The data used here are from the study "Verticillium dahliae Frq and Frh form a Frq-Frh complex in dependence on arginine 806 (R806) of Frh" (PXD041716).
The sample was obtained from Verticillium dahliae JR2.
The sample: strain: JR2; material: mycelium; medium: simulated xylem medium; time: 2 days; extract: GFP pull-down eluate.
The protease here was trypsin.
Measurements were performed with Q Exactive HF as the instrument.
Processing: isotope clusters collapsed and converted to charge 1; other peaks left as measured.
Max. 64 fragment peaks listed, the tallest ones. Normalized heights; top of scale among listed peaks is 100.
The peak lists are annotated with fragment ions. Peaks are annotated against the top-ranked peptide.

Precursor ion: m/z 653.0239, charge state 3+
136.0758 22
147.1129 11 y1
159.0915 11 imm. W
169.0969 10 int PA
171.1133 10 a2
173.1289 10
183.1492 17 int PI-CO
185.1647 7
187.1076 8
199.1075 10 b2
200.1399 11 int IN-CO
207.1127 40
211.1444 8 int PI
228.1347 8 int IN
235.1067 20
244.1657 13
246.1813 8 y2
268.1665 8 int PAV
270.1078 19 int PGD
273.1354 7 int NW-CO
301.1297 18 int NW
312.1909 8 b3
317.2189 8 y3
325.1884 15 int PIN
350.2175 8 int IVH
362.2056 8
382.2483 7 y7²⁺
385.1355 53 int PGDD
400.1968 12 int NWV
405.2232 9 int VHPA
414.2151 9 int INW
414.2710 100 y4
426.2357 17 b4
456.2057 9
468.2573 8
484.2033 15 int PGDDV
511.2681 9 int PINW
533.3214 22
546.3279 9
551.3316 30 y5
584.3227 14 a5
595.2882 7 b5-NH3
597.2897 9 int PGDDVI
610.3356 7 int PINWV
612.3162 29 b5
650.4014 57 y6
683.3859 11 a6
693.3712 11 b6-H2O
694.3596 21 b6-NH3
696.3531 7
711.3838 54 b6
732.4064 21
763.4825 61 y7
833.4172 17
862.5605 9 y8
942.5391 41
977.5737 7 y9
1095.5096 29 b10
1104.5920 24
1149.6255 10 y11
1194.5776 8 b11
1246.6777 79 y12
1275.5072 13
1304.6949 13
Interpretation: TPINWVPGDDVIVHPAVK - 99%
Mods: none; Elemental formula: C91H141N23O25; Calculated monoisotopic mass: 1956.0469 Da; Matched intensity: 74%; Cleavages seen: 15 of 17; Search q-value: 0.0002; Protein match: Thioredoxin domain-containing protein (BJF96_g930, A0A2J8EDF3); Protein's organism: Verticillium dahliae; Observed mass: 1956.050 Da; Peptide ends: one end was not made by the enzyme; Residues whose order the peaks leave open: T1-P2, G8-D9